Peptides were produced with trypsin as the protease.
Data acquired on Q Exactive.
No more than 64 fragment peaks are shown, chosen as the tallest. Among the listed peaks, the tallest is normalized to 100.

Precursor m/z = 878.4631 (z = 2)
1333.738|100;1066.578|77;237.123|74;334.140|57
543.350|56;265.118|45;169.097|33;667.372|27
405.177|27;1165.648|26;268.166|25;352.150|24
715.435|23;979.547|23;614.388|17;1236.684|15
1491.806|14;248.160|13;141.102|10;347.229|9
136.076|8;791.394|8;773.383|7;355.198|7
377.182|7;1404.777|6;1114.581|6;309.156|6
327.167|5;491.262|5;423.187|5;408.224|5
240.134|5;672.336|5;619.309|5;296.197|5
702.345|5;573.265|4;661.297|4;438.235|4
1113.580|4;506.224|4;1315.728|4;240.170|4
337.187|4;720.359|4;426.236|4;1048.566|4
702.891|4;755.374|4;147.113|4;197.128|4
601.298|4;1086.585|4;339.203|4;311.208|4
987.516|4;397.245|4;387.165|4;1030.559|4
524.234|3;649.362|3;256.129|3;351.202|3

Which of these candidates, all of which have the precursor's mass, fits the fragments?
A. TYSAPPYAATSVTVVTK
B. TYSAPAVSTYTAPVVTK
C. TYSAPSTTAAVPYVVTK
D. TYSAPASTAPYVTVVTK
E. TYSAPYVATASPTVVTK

B; TYSAPAVSTYTAPVVTK.

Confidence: 0.99
Fragment matches: 136.08 = imm(Y); 141.10 = int. AP-CO; 147.11 = y1; 169.10 = int. AP; 197.13 = int. PV; 237.12 = a2; 240.13 = int. APA; 248.16 = y2; 256.13 = int. SAP; 265.12 = b2; 268.17 = int. PAV; 296.20 = int. PVV; 327.17 = int. SAPA; 334.14 = b3-H2O; 339.20 = int. APAV; 347.23 = y3; 352.15 = b3; 355.20 = int. PAVS; 397.25 = int. PVVT; 405.18 = b4-H2O; 423.19 = b4; 543.35 = y5; 573.27 = b6-H2O; 614.39 = y6; 619.31 = int. PAVSTY; 667.37 = y13²⁺; 672.34 = b7-H2O; 702.89 = y14²⁺; 715.44 = y7; 979.55 = y9; 1048.57 = y10-H2O; 1066.58 = y10; 1165.65 = y11; 1236.68 = y12; 1315.73 = y13-H2O; 1333.74 = y13; 1404.78 = y14; 1491.81 = y15